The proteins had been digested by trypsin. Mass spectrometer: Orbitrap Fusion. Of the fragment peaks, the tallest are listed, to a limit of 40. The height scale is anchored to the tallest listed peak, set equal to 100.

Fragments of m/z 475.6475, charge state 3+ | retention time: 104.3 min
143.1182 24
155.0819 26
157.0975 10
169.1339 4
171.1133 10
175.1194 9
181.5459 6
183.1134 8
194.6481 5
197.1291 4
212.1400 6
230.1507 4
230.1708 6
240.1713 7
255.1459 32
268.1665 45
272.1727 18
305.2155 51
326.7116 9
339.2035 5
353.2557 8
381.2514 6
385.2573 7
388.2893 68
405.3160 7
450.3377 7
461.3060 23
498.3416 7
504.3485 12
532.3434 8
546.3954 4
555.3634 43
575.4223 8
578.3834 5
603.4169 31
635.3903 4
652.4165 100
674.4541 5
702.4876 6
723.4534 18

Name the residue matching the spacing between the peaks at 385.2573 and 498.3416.
gap=113.0843; residue=leucine or isoleucine (L/I); residue mass=113.0841

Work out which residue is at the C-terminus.
Residue: arginine (R).

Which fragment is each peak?
175.1194 -> y1, 272.1727 -> y2, 385.2573 -> y3, 498.3416 -> y4, 555.3634 -> y5, 652.4165 -> y6, 326.7116 -> y6++, 723.4534 -> y7, 578.3834 -> y8++, 157.0975 -> b2, 702.4876 -> b4, 255.1459 -> y2-NH3, 635.3903 -> y6-NH3, 143.1182 -> internal GL-CO, 155.0819 -> internal PG, 171.1133 -> internal GL, 268.1665 -> internal PGI, 339.2035 -> internal APGI, 381.2514 -> internal PGII, 504.3485 -> internal K[+304.2071]A, 546.3954 -> internal LK[+304.2071], 603.4169 -> internal GLK[+304.2071], 674.4541 -> internal GLK[+304.2071]A, 305.2155 -> cleaved tag

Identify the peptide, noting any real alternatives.
* VGLK[+304.2071]APGIIPR [very high]